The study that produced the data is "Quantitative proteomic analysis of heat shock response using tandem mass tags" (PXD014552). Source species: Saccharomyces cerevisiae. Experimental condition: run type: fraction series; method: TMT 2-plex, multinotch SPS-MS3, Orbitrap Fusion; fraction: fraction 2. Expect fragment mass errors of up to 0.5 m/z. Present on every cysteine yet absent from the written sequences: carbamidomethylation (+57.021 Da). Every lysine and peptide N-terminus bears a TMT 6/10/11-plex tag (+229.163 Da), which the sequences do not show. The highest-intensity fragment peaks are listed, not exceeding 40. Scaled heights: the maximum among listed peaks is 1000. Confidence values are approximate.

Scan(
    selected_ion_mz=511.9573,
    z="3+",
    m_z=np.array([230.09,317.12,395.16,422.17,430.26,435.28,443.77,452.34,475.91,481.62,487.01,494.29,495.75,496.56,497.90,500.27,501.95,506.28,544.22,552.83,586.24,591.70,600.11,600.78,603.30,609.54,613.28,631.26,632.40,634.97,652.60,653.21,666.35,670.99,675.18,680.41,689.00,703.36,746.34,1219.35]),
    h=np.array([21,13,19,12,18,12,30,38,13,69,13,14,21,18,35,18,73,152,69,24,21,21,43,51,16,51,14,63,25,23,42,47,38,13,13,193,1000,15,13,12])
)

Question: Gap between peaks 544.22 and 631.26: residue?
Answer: The difference is 87.04, which corresponds to serine (S), residue mass 87.03.

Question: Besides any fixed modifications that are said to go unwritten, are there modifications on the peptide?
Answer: No, none to report.

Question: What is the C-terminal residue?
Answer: Arginine (R).

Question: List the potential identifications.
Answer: SLNSPNKCR, confident

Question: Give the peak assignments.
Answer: 452.34 is y5 2+, 495.75 is y6 2+, 506.28 is precursor-H2O 3+, 544.22 is b3, 552.83 is y7 2+, 609.54 is y8 2+, 631.26 is b4, 632.40 is b4 isotope, 680.41 is b8 2+